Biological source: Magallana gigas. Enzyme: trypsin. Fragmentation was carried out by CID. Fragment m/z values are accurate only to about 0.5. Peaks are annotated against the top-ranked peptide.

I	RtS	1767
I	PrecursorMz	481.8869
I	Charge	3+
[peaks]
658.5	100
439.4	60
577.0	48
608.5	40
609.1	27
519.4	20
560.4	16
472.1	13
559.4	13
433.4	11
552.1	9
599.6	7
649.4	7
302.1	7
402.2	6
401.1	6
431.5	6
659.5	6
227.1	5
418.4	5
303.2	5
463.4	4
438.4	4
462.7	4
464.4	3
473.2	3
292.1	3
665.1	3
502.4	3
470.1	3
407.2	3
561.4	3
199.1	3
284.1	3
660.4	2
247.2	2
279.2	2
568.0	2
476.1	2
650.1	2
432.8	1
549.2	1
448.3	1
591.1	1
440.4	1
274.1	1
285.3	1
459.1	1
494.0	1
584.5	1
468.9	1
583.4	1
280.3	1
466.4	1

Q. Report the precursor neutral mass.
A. Neutral mass = 3 × (m/z − 1.00728) = 1442.639 Da.

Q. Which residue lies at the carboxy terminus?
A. The residue is arginine (R).

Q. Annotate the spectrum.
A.
y5	559.4
y7++ +FE	418.4
y9++ +SD	519.4
y10++ +D	577.0
y11++ +Y	658.5
y11+++	439.4
b3 +GAY	292.1
b4 +D	407.2
b6 +SD	609.1

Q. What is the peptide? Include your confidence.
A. GAYDSDFENAKAR
Est. probability: 99%
Alternatives: none